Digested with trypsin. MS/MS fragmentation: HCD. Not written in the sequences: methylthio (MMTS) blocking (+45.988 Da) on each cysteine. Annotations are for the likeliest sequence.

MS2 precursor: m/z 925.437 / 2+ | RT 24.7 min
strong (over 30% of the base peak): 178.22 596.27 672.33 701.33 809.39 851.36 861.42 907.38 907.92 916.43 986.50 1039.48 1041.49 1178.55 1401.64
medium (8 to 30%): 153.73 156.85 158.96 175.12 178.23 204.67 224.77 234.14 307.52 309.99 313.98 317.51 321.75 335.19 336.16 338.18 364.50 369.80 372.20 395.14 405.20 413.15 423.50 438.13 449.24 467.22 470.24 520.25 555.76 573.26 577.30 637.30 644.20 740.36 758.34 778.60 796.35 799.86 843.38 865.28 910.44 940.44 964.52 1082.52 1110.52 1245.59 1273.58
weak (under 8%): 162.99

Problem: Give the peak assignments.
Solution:
| m/z | ion |
|---|---|
| 234.14 | y2 +SK |
| 335.19 | y3 +T |
| 449.24 | y4 +N |
| 577.30 | y5 +Q |
| 740.36 | y6 +Y |
| 940.44 | y8 +EA |
| 1041.49 | y9 +T |
| 1178.55 | y10 +H |
| 573.26 | b5 |
| 672.33 | b6 +V |
| 809.39 | b7 +H |
| 910.44 | b8 +T |
| 1039.48 | b9 +E |
| 520.25 | b9^2 |
| 1110.52 | b10 +A |
| 555.76 | b10^2 |
| 1273.58 | b11 +Y |
| 637.30 | b11^2 |
| 1401.64 | b12 +Q |
| 701.33 | b12^2 |
| 758.34 | b13^2 +N |
| 799.86 | b14-H2O^2 |
| 843.38 | b15-H2O^2 |
| 1082.52 | a10 |
| 1245.59 | a11 |
| 916.43 | precursor-H2O^2 |
| 338.18 | int. VHT |
| 467.22 | int. VHTE |

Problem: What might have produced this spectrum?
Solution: ERESAVHTEAYQNTSK
Reliability: 0.98
Could also be: nothing close

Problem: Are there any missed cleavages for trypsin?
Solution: 1, located after R2.

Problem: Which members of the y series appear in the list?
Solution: y2, y3, y4, y5, y6, y8, y9 and y10.

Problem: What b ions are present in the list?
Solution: b5, b6, b7, b8, b9, b10, b11, b12 and b13.

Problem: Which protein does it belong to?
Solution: Ribosome quality control complex subunit NEMF (Nemf, Q8CCP0), residues 834 to 849.